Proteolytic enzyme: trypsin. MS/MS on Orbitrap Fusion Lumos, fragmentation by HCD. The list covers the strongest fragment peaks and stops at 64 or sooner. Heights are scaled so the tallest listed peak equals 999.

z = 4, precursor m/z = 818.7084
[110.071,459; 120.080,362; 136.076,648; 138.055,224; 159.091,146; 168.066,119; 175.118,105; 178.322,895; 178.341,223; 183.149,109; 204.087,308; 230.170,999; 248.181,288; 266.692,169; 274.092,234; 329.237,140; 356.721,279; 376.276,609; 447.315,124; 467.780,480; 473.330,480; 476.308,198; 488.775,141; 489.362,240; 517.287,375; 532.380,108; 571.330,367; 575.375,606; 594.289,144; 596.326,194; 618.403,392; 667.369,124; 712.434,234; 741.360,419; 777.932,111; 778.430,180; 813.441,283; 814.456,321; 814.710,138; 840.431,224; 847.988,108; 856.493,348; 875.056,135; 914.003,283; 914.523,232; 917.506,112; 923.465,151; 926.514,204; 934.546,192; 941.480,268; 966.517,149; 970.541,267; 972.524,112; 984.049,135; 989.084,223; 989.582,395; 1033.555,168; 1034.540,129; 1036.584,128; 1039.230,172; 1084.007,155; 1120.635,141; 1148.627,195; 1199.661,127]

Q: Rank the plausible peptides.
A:
* [TMT6plex]-VFVHYTGWLLDGTK[TMT6plex]FDSSLDRK[TMT6plex], 0.99

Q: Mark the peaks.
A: immonium H at 110.071 | immonium F at 120.080 | immonium Y at 136.076 | immonium W at 159.091 | tag ion at 230.170 | y2^2 at 266.692 | b1 at 329.237 | b4^2 at 356.721 | y1 at 376.276 | y6^2 at 467.780 | b2 at 476.308 | b6^2 at 488.775 | b7^2 at 517.287 | y2 at 532.380 | y11^3 at 571.330 | b3 at 575.375 | b4 at 712.434 | parent-NH3^4 at 814.456 | parent-NH3^4 M+1 at 814.710 | y11-NH3^2 at 847.988 | y11^2 at 856.493 | y12^2 at 914.003 | y6 at 934.546 | y13^2 at 970.541 | b7 at 1033.555 | y16^2 at 1148.627

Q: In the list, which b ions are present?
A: b1, b2, b3, b4, b6 and b7.

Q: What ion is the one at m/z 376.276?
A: m/z 376.276 is due to y1, that is, the last residue (K), charge 1+.

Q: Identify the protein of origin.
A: Peptidyl-prolyl cis-trans isomerase FKBP4 (FKBP4, Q02790), residues 53 to 74.

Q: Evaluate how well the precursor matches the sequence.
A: The calculated m/z is 818.7075, so the error is +1.1 ppm.